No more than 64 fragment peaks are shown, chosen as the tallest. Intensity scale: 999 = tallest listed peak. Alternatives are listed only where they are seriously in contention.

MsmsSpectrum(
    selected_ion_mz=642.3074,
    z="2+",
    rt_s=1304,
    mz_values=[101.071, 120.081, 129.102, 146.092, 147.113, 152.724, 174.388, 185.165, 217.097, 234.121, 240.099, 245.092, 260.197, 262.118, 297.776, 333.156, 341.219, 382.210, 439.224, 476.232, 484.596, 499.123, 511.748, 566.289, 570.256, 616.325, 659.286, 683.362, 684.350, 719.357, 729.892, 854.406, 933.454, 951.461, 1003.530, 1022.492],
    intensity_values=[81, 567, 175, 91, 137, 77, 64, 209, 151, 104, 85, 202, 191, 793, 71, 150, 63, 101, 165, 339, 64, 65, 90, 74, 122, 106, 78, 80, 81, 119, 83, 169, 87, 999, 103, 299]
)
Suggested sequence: FNAPGNIMYEK
Probability correct: 0.99
Next best: none
Modifications: none
Elemental formula: C58H86N14O17S
Theoretical neutral mass: 1282.6016 Da
Precursor mass error: -1.1 ppm
Explained intensity: 70%
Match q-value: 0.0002
Taxon: Eubacterium maltosivorans
Observed mass: 1282.600 Da
Order not shown by the fragments: F1-N2, G5-I7, Y9-E10
Fragment annotation:
147.113	y1
439.224	y3
570.256	y4
854.406	y7
951.461	y8
476.232	y8++
1022.492	y9
511.748	y9++
262.118	b2
333.156	b3
129.102	y1-H2O
933.454	y8-H2O
245.092	b2-NH3
234.121	a2
382.210	internal PGNI
120.081	F immonium

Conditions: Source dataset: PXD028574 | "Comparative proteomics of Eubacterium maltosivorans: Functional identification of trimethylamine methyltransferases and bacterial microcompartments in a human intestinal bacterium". The sample derives from Eubacterium maltosivorans. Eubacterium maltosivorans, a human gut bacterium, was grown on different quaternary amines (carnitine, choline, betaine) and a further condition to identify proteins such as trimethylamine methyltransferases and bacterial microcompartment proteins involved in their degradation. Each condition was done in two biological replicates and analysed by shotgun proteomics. Sample conditions: material: cells; medium: basal medium with 2.5 g/L peptone and 2.5 g/L yeast extract; time: late exponential phase. The sample was digested using trypsin. Acquired on Orbitrap Exploris 480 with HCD.